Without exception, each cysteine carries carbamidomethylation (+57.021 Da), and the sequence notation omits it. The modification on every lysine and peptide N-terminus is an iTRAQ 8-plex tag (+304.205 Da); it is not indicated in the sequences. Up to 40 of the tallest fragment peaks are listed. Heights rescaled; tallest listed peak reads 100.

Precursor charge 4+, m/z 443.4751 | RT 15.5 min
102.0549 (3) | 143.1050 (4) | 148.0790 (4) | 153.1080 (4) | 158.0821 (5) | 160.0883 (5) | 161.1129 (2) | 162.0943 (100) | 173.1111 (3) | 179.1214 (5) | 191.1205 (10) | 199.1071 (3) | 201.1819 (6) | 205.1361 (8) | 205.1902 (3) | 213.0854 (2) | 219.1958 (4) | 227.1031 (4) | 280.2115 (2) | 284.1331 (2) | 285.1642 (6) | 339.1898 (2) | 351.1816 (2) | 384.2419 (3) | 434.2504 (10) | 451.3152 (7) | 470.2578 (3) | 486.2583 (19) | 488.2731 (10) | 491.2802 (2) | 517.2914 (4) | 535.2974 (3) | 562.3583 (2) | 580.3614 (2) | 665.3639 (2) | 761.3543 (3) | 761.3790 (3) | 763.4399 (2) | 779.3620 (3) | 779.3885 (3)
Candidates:
1. ETEDPEGEEK, probability 0.90
Elemental formula: C60[13C]14H119N17[15N]2O30
Precursor mass error: -3.8 ppm
Intensity explained: 13%
Species: Felis catus
What each peak is:
102.0549 (3) "imm E" | 143.1050 (4) "?" | 148.0790 (4) "?" | 153.1080 (4) "?" | 158.0821 (5) "?" | 160.0883 (5) "?" | 161.1129 (2) "?" | 162.0943 (100) "?" | 173.1111 (3) "?" | 179.1214 (5) "?" | 191.1205 (10) "?" | 199.1071 (3) "?" | 201.1819 (6) "?" | 205.1361 (8) "?" | 205.1902 (3) "?" | 213.0854 (2) "?" | 219.1958 (4) "?" | 227.1031 (4) "?" | 280.2115 (2) "?" | 284.1331 (2) "?" | 285.1642 (6) "?" | 339.1898 (2) "?" | 351.1816 (2) "?" | 384.2419 (3) "?" | 434.2504 (10) "b1" | 451.3152 (7) "y1" | 470.2578 (3) "?" | 486.2583 (19) "?" | 488.2731 (10) "?" | 491.2802 (2) "?" | 517.2914 (4) "b2-H2O" | 535.2974 (3) "b2" | 562.3583 (2) "?" | 580.3614 (2) "y2" | 665.3639 (2) "?" | 761.3543 (3) "b4-H2O" | 761.3790 (3) "?" | 763.4399 (2) "?" | 779.3620 (3) "b4" | 779.3885 (3) "?"

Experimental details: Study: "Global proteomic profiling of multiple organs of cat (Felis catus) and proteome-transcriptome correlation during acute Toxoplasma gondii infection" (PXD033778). Sampled organism(s): Felis catus. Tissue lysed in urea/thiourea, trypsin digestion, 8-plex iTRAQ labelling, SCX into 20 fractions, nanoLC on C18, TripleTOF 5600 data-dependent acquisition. Recorded for this sample: time: 7 days post-infection. The proteins were cleaved with trypsin. The spectra were recorded on TripleTOF 5600.